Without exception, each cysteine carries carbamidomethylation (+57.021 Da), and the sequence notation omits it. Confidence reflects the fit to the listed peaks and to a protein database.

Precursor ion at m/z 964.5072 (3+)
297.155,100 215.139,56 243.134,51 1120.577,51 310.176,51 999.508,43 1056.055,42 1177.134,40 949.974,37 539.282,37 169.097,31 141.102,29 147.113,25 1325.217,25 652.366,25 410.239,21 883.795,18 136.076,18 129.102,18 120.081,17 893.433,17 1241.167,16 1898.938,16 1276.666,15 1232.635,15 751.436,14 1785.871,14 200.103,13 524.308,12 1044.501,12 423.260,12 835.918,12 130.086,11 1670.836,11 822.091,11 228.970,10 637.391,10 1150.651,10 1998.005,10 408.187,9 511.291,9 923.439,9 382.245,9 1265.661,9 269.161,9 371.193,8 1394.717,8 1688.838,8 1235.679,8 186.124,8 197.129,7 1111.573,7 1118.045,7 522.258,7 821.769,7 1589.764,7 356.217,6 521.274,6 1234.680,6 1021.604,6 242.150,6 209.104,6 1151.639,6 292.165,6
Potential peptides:
1) IEPAQLEIVLDM[+31.9898]LEDELRDITIYK (probable, 85%)
2) something unlisted (unlikely, 15%)
Monoisotopic mass: 2890.4885 Da | Precursor error: +3.9 ppm | Matched intensity: 78% | Bonds covered: 18 of 23 | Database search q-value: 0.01 | Measured neutral mass: 2890.500 Da
Ion assignments: 129.102 = y1-H2O, 130.086 = y1-NH3, 136.076 = imm. Y, 141.102 = internal PA-CO, 147.113 = y1, 169.097 = internal PA, 200.103 = internal AQ, 215.139 = a2, 242.150 = internal QL, 243.134 = b2, 292.165 = y2-H2O, 297.155 = internal PAQ, 310.176 = y2, 356.217 = internal LEI, 371.193 = internal QLE, 410.239 = internal PAQL, 423.260 = y3, 511.291 = a5, 521.274 = b5-H2O, 522.258 = b5-NH3, 524.308 = y4, 539.282 = b5, 637.391 = y5, 652.366 = b6, 835.918 = y13^2, 883.795 = y22^3, 893.433 = y14^2, 949.974 = y15^2, 999.508 = y16^2, 1021.604 = y8, 1056.055 = y17^2, 1111.573 = y18-H2O^2, 1120.577 = y18^2, 1150.651 = y9, 1232.635 = y20-NH3^2, 1265.661 = y10, 1276.666 = y21^2, 1394.717 = y11, 1670.836 = y13, 1785.871 = y14, 1898.938 = y15, 1998.005 = y16

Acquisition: The sample: organism: Metallosphaera javensis; material: whole cells; treatment: none (host monoculture). The digestion used trypsin. Which instrument and fragmentation? Orbitrap Exploris 480 and HCD.